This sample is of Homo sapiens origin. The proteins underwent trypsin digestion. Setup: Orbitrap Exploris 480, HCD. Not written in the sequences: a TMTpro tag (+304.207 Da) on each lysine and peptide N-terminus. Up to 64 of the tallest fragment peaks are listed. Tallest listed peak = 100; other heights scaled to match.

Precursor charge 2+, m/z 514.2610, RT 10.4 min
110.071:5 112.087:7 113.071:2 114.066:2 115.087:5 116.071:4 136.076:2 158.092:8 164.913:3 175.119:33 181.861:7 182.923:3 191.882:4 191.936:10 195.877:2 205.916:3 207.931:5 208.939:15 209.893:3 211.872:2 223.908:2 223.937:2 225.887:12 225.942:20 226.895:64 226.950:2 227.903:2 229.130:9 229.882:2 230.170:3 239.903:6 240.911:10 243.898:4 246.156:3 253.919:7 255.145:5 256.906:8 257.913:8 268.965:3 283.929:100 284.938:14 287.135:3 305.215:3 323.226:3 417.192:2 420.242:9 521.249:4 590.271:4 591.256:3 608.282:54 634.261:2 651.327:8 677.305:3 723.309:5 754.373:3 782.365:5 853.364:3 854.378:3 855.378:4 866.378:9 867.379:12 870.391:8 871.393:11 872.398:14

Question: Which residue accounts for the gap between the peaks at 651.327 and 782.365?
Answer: They sit 131.038 apart, and that matches methionine (M) (residue mass 131.040).

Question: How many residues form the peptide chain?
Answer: 7 residues long.

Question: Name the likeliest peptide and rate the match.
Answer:
1. N(deam)SSGMAR [0.99]

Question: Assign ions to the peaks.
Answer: 112.087 [immonium R-NH3] | 158.092 [y1-NH3] | 175.119 [y1] | 229.130 [y2-NH3] | 246.156 [y2] | 305.215 [cleaved tag] | 417.192 [y4-NH3] | 420.242 [b1] | 521.249 [y5] | 590.271 [y6-H2O] | 591.256 [y6-NH3] | 608.282 [y6] | 651.327 [b4] | 754.373 [a5] | 782.365 [b5]

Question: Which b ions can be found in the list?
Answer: b1, b4 and b5.

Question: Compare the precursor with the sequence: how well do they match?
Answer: Theory gives m/z 514.2617; the error is then -1.4 ppm.

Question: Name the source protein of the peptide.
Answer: Protein DEK (DEK, P35659), residues 209 to 215.